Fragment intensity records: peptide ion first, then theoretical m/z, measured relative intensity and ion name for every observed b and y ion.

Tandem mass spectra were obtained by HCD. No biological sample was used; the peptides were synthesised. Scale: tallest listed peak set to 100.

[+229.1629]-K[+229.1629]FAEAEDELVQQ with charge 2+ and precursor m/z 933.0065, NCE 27
1. 147.076|6 = y1
2. 275.135|30 = y2
3. 374.203|9 = y3
4. 487.287|2 = y4
5. 567.832|4 = b6(2+)
6. 587.428|3 = b1
7. 616.330|2 = y5
8. 625.345|17 = b7(2+)
9. 689.866|29 = b8(2+)
10. 734.497|1 = b2
11. 746.408|77 = b9(2+)
12. 795.943|100 = b10(2+)
13. 805.534|2 = b3
14. 859.972|84 = b11(2+)
15. 934.576|3 = b4
16. 1005.613|2 = b5
17. 1134.656|2 = b6
18. 1249.683|4 = b7
19. 1378.725|4 = b8
20. 1491.810|9 = b9
21. 1590.878|15 = b10

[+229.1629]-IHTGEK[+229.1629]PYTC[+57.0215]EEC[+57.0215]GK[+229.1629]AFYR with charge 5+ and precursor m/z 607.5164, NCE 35
1. 175.119|63 = y1
2. 240.660|48 = b2(2+)
3. 291.184|24 = b3(2+)
4. 319.695|25 = b4(2+)
5. 338.182|12 = y2
6. 343.254|100 = b1
7. 375.566|45 = b6(3+)
8. 384.216|29 = b5(2+)
9. 407.917|12 = b7(3+)
10. 480.313|63 = b2
11. 485.251|7 = y3
12. 485.787|27 = y6(2+)
13. 556.288|16 = y4
14. 562.845|81 = b6(2+)
15. 565.803|47 = y7(2+)
16. 581.361|10 = b3
17. 611.371|5 = b7(2+)
18. 630.324|51 = y8(2+)
19. 638.382|7 = b4
20. 692.903|11 = b8(2+)
21. 694.845|28 = y9(2+)
22. 743.427|7 = b9(2+)
23. 756.383|6 = y14(3+)
24. 767.425|25 = b5
25. 774.860|28 = y10(2+)
26. 818.405|6 = y16(3+)
27. 825.384|21 = y11(2+)
28. 906.916|6 = y12(2+)
29. 955.442|11 = y13(2+)
30. 970.567|7 = y6

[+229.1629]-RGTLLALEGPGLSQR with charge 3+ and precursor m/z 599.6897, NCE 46
1. 175.119|69 = y1
2. 193.639|5 = b1(2+)
3. 222.150|4 = b2(2+)
4. 272.674|29 = b3(2+)
5. 303.178|12 = y2
6. 329.216|46 = b4(2+)
7. 385.758|100 = b5(2+)
8. 390.210|41 = y3
9. 421.276|79 = b6(2+)
10. 443.293|2 = b2
11. 477.819|15 = b7(2+)
12. 503.294|17 = y4
13. 542.340|10 = b8(2+)
14. 544.340|12 = b3
15. 560.315|64 = y5
16. 570.851|12 = b9(2+)
17. 619.377|1 = b10(2+)
18. 647.888|3 = b11(2+)
19. 657.424|33 = b4
20. 714.389|71 = y7
21. 770.509|36 = b5
22. 841.546|33 = b6
23. 843.432|26 = y8
24. 954.630|4 = b7
25. 956.516|8 = y9
26. 1027.553|7 = y10
27. 1083.672|4 = b8
28. 1140.694|3 = b9

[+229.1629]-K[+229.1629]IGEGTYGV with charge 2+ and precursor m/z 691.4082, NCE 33
1. 118.086|2 = y1
2. 175.108|6 = y2
3. 338.171|10 = y3
4. 439.219|1 = y4
5. 443.792|42 = b4(2+)
6. 472.302|15 = b5(2+)
7. 496.240|1 = y5
8. 522.826|92 = b6(2+)
9. 587.428|15 = b1
10. 604.358|100 = b7(2+)
11. 632.869|79 = b8(2+)
12. 700.512|6 = b2
13. 757.534|2 = b3
14. 795.388|3 = y8
15. 886.576|4 = b4
16. 943.598|4 = b5
17. 1044.645|8 = b6
18. 1207.709|3 = b7
19. 1264.730|1 = b8

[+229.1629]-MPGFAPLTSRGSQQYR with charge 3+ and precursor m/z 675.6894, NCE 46
1. 175.119|82 = y1
2. 338.182|13 = y2
3. 361.211|100 = b1
4. 447.731|1 = y7(2+)
5. 458.263|4 = b2
6. 466.241|5 = y3
7. 491.247|2 = y8(2+)
8. 515.285|46 = b3
9. 594.299|3 = y4
10. 646.839|5 = y11(2+)
11. 662.353|36 = b4
12. 681.331|4 = y5
13. 682.357|4 = y12(2+)
14. 733.390|24 = b5
15. 738.353|17 = y6
16. 755.892|1 = y13(2+)
17. 784.402|2 = y14(2+)
18. 830.443|2 = b6
19. 832.929|11 = y15(2+)

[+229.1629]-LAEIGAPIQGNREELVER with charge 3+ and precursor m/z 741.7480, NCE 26
1. 175.119|100 = y1
2. 304.162|6 = y2
3. 343.254|45 = b1
4. 403.230|4 = y3
5. 414.291|17 = b2
6. 465.754|4 = y7(2+)
7. 516.314|31 = y4
8. 543.334|38 = b3
9. 551.286|4 = y9(2+)
10. 615.315|5 = y10(2+)
11. 645.357|12 = y5
12. 656.418|16 = b4
13. 713.440|17 = b5
14. 720.384|14 = y12(2+)
15. 725.422|11 = b12(2+)
16. 755.902|7 = y13(2+)
17. 774.399|8 = y6
18. 789.944|20 = b13(2+)
19. 840.955|55 = y15(2+)
20. 854.465|49 = b14(2+)
21. 905.476|23 = y16(2+)
22. 911.007|21 = b15(2+)
23. 940.995|70 = y17(2+)
24. 960.541|26 = b16(2+)
25. 994.613|7 = b8
26. 1025.062|89 = b17(2+)

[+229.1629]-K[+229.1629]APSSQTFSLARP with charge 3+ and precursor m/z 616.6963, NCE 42
1. 116.071|45 = y1
2. 272.172|14 = y2
3. 294.218|61 = b1(2+)
4. 329.736|51 = b2(2+)
5. 343.209|14 = y3
6. 378.263|12 = b3(2+)
7. 421.779|31 = b4(2+)
8. 456.293|23 = y4
9. 465.295|37 = b5(2+)
10. 529.324|82 = b6(2+)
11. 543.325|38 = y5
12. 579.848|100 = b7(2+)
13. 587.428|43 = b1
14. 653.382|35 = b8(2+)
15. 658.465|18 = b2
16. 690.393|35 = y6
17. 696.898|37 = b9(2+)
18. 753.440|8 = b10(2+)
19. 788.959|18 = b11(2+)
20. 791.441|40 = y7
21. 842.550|6 = b4
22. 919.500|11 = y8
23. 929.582|7 = b5
24. 1006.532|20 = y9
25. 1057.641|7 = b6
26. 1093.564|24 = y10
27. 1190.616|42 = y11
28. 1261.654|28 = y12

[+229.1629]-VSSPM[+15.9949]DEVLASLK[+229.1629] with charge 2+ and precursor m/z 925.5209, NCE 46
1. 329.239|100 = b1
2. 376.276|75 = y1
3. 416.271|79 = b2
4. 430.294|1 = y6(2+)
5. 489.360|33 = y2
6. 503.303|59 = b3
7. 576.392|41 = y3
8. 600.355|1 = b4
9. 647.429|30 = y4
10. 747.391|2 = b5
11. 760.513|19 = y5
12. 859.581|5 = y6
13. 862.418|4 = b6
14. 988.624|4 = y7
15. 991.460|3 = b7
16. 1103.651|2 = y8

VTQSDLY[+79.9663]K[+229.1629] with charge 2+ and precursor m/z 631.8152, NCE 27
1. 201.123|17 = b2
2. 329.182|9 = b3
3. 376.276|89 = y1
4. 416.214|13 = b4
5. 424.212|7 = y4(2+)
6. 531.241|23 = b5
7. 531.757|72 = y6(2+)
8. 582.281|60 = y7(2+)
9. 619.305|88 = y2
10. 732.389|82 = y3
11. 847.416|57 = y4
12. 934.448|100 = y5

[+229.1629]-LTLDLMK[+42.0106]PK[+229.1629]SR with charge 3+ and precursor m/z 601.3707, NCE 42
1. 175.119|30 = y1
2. 262.151|10 = y2
3. 343.254|41 = b1
4. 358.734|19 = y4(2+)
5. 443.787|10 = y5(2+)
6. 444.302|34 = b2
7. 509.307|6 = y6(2+)
8. 557.386|12 = b3
9. 565.849|46 = y7(2+)
10. 619.409|2 = y3
11. 623.363|4 = y8(2+)
12. 672.413|100 = b4
13. 679.905|3 = y9(2+)
14. 716.462|32 = y4
15. 730.429|10 = y10(2+)
16. 770.980|1 = b9(2+)
17. 785.497|27 = b5
18. 886.567|9 = y5
19. 916.538|11 = b6
20. 1017.608|6 = y6
21. 1086.643|4 = b7
22. 1130.692|5 = y7
23. 1245.719|5 = y8